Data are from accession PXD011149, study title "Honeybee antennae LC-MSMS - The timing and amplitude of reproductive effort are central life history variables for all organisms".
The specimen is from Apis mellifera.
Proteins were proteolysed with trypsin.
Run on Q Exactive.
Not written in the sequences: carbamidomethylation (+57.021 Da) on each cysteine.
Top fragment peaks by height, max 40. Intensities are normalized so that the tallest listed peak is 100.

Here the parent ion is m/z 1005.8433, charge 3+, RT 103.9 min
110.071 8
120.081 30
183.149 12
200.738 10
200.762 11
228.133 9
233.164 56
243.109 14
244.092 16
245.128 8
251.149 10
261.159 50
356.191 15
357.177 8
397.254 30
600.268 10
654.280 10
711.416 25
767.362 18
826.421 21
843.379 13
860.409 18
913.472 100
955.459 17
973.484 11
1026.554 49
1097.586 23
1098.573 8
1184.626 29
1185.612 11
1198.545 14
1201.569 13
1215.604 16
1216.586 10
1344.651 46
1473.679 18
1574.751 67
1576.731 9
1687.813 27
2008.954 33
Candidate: IFLNENEINQLITECSAISDTNVHLK 99%
Explained intensity: 76%; Backbone bonds with an ion: 14 of 25; Taxon: Apis mellifera; Measured neutral mass: 3014.508 Da; Order not fixed by the main ion series: I1-F2, L3-E7, N9-Q10, S19-D20, T21-V23, H24-K26
Matched peaks:
397.254  y(3)
711.416  y(6)
913.472  y(8)
1026.554  y(9)
1097.586  y(10)
1184.626  y(11)
1344.651  y(12)
1473.679  y(13)
1574.751  y(14)
1687.813  y(15)
261.159  b(2)
860.409  b(7)
973.484  b(8)
1215.604  b(10)
843.379  b(7)-NH3
233.164  a(2)
228.133  internal LN
243.109  internal NQ
244.092  internal NE
251.149  internal HL
356.191  internal INQ
357.177  internal LNE
110.071  immonium H
120.081  immonium F